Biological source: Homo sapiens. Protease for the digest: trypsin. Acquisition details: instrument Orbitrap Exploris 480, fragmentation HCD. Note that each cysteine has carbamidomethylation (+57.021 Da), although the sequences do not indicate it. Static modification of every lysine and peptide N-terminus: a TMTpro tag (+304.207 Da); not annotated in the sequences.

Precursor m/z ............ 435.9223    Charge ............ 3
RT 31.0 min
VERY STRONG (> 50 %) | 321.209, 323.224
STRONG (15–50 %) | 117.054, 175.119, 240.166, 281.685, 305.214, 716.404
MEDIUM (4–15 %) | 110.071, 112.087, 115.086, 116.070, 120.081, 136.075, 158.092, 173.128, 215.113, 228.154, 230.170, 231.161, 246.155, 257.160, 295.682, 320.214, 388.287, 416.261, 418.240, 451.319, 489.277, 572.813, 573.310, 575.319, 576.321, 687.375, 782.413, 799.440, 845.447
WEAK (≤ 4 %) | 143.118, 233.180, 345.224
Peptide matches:
1. RQ[+0.9840]GGLAGSVR (confidence 99%)
Monoisotopic mass: 1304.7485 Da
Precursor mass error: -2.7 ppm
Explained intensity: 24%
Protein match: Caveolae-associated protein 3 (CAVIN3, Q969G5)
Residues: 49-58
Protein's organism: Homo sapiens
Stretches of unproven order: G3-L5, G7-V9
Assigned peaks: 175.119 (y1+) | 418.240 (y4+) | 489.277 (y5+) | 716.404 (y8+) | 845.447 (y9+) | 231.161 (b1++) | 295.682 (b2++) | 158.092 (y1-NH3+) | 257.160 (y2-NH3+) | 687.375 (b4-NH3+) | 112.087 (immonium R-NH3) | 305.214 (tag ion)